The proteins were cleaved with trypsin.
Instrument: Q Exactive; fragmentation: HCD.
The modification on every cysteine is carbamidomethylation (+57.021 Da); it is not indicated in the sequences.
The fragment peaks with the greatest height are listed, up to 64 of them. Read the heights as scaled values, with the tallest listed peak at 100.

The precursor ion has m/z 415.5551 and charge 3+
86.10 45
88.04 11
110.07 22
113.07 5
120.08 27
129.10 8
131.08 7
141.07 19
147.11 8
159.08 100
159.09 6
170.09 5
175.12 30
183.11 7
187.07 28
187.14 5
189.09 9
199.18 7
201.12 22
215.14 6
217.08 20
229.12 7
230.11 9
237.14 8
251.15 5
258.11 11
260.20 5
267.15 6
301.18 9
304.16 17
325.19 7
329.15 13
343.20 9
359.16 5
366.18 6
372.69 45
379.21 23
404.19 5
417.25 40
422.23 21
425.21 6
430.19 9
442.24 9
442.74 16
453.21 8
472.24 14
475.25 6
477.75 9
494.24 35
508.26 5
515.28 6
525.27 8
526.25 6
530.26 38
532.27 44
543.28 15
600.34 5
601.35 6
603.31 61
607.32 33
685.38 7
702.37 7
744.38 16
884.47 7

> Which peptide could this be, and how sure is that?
{"LTQEAVADLER": "99%"}

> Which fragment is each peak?
  175.12 y1+
  304.16 y2+
  417.25 y3+
  532.27 y4+
  603.31 y5+
  702.37 y6+
  215.14 b2+
  343.20 b3+
  472.24 b4+
  543.28 b5+
  325.19 b3-H2O+
  525.27 b5-H2O+
  526.25 b5-NH3+
  187.14 a2+
  329.15 int QEA
  359.16 int TQE
  430.19 int TQEA
  86.10 imm(L/I)
  88.04 imm(D)

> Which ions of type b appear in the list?
b2, b3, b4 and b5.

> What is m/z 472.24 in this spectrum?
m/z 472.24 is identified as b4+, representing the first 4 residues (LTQE), charge 1+.

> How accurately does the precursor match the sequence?
Taking 415.5542 as the calculated m/z, the error equals +2.1 ppm.

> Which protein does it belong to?
Myosin heavy chain, muscle (PSYICH_LOCUS1747, A0A9P0CBR1), residues 1058 to 1068.